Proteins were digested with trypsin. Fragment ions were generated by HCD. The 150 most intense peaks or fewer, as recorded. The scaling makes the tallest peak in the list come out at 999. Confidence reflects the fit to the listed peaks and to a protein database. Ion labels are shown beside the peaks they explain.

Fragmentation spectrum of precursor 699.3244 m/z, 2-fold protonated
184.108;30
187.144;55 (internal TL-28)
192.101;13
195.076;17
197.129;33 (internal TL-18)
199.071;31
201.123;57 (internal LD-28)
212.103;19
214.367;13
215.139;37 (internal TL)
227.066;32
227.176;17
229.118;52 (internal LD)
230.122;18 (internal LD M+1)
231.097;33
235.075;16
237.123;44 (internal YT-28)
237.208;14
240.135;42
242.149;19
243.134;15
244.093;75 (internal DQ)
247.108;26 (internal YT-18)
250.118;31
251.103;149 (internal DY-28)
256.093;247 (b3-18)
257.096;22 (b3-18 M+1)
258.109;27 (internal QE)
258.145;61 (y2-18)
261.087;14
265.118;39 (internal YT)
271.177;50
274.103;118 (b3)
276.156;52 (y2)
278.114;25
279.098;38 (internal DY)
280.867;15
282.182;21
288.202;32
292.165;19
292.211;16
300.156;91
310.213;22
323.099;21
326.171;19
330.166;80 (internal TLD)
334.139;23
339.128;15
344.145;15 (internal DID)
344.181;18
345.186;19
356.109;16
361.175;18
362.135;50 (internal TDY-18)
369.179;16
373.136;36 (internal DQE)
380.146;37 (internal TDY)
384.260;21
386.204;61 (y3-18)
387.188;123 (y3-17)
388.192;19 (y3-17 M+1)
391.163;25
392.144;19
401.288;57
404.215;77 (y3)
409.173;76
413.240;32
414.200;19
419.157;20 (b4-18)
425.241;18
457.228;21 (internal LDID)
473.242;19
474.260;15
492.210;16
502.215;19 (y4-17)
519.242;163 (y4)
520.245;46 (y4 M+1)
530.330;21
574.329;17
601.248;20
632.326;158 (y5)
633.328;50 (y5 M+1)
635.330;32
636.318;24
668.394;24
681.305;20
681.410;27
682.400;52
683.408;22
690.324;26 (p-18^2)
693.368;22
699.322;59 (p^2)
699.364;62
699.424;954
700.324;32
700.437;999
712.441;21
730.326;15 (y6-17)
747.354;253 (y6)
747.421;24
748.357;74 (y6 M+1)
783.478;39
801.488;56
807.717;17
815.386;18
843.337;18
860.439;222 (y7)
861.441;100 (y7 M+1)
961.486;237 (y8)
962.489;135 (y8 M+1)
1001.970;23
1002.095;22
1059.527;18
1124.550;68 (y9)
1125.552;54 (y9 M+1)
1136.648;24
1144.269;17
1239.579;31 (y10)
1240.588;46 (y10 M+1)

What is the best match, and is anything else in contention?
GTDYTLDIDQEK
Estimated probability: 99%

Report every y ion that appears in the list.
y2, y3, y4, y5, y6, y7, y8, y9 and y10.

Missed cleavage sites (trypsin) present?
None were missed.

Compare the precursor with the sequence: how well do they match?
Theoretical m/z = 699.3252, thus error = -1.1 ppm.